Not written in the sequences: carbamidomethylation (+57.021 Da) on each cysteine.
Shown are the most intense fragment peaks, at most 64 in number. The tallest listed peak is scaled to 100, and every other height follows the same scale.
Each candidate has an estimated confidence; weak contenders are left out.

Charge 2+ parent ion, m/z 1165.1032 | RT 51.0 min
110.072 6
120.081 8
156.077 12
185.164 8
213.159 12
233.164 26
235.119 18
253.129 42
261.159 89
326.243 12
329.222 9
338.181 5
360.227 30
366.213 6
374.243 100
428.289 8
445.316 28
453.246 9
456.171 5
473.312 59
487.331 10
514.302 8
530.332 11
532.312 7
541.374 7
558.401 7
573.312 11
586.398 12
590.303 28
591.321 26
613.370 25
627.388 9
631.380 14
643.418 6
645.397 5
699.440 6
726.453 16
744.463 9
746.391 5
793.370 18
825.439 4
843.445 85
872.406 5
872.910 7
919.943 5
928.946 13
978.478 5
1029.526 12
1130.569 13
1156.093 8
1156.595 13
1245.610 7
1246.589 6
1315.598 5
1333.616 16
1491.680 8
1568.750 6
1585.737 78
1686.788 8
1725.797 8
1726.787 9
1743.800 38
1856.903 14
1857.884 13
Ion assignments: 156.077 [y1 +H], 253.129 [y2 +P], 366.213 [y3 +L], 453.246 [y4 +S], 590.303 [y5 +H], 746.391 [y7 +GV], 843.445 [y8 +P], 1029.526 [y9 +W], 1130.569 [y10 +T], 1245.610 [y11 +D], 1585.737 [y14 +PNE], 793.370 [y14++], 1686.788 [y15 +T], 1743.800 [y16 +G], 872.406 [y16++], 1856.903 [y17 +L], 928.946 [y17++], 978.478 [y18++ +V], 261.159 [b2 +IF], 374.243 [b3 +L], 473.312 [b4 +V], 586.398 [b5 +L], 643.418 [b6 +G], 744.463 [b7 +T], 235.119 [y2-H2O], 825.439 [y8-H2O], 1725.797 [y16-H2O], 1726.787 [y16-NH3], 919.943 [y17-H2O++], 726.453 [b7-H2O], 233.164 [a2], 445.316 [a4], 558.401 [a5], 1156.093 [p-H2O++], 1156.595 [p-NH3++], 185.164 [int. LV-CO], 213.159 [int. LV], 326.243 [int. LVL], 338.181 [int. HSL], 360.227 [int. FLV], 456.171 [int. PNED], 591.321 [int. PGVHSL], 110.072 [immonium H], 120.081 [immonium F], 872.910 [y16++ iso1]
Proposed peptide: IFLVLGTPNEDTWPGVHSLPH [0.99]
Modifications: none | Elemental formula: C109H161N27O30 | Calculated mass: 2328.1903 Da | Mass error: +0.7 ppm | Backbone bonds with an ion: 16 of 20 | Protein: Cyclin-dependent kinase 14 (CDK14, O94921) | Location: 345-365 | Taxon: Homo sapiens | Precursor neutral mass: 2328.192 Da | Order not fixed by the main ion series: I1-F2, P8-E10, G15-V16

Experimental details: The biological source of the sample is Homo sapiens. The method of fragmentation was HCD.